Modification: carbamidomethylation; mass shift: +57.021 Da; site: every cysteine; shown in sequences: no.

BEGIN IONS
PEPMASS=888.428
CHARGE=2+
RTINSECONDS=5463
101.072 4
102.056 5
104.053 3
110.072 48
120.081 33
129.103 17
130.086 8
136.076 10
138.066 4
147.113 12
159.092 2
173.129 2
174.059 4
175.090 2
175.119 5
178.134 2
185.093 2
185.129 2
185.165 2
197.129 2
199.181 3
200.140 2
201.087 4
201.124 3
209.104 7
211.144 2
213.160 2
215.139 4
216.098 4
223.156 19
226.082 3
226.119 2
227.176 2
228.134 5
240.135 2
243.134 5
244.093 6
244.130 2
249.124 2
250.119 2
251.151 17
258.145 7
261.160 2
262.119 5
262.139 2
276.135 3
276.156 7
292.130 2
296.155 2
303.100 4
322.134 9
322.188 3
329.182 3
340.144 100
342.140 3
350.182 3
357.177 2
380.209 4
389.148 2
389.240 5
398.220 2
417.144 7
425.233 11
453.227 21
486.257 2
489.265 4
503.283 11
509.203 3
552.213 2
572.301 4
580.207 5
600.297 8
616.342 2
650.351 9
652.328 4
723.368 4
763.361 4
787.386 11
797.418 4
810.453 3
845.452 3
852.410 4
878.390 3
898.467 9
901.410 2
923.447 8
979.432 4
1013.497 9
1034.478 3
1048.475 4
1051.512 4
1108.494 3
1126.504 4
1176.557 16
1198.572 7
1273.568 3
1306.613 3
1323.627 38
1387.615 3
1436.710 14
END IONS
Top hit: MAHIFYDTFFNLEK [99%]
Modifications: none
Share of listed intensity explained: 76%
Bond coverage: 12 of 13
Organism: Homo sapiens
Ion assignments:
b3 340.144
H immonium 110.072
y10 1323.627
F immonium 120.081
b4 453.227
int. HI-CO 223.156
y1-H2O 129.103
int. HI 251.151
y9 1176.557
y11 1436.710
y1 147.113
y12(2+) 787.386
y4 503.283
a4 425.233
Y immonium 136.076
y5 650.351
b3-H2O 322.134
y7 898.467
y8 1013.497
b5 600.297
y1-NH3 130.086
y2-H2O 258.145
y2 276.156
int. AH 209.104
y3 389.240
int. FN 262.119
E immonium 102.056
int. LE 243.134
int. NL 228.134
a5 572.301
b9 1126.504
b8 979.432
int. LE-CO 215.139
y6 797.418
b6 763.361
int. AHI 322.188
M immonium 104.053
b10 1273.568
b11 1387.615
b9-H2O 1108.494
b7 878.390
int. NL-CO 200.140
int. IF 261.160
a2 175.090
y4-NH3 486.257
int. HIF 398.220
int. TF 249.124
int. NLE 357.177

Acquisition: The specimen is from Homo sapiens. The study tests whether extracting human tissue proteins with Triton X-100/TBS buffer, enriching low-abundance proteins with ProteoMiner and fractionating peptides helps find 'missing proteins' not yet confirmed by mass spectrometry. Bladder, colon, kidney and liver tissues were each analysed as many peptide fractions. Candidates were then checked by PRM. Sample conditions: material: kidney tissue; method: LC-MS/MS, Q Exactive HF. Enzymatic digestion was performed using trypsin. Which fragmentation method? HCD.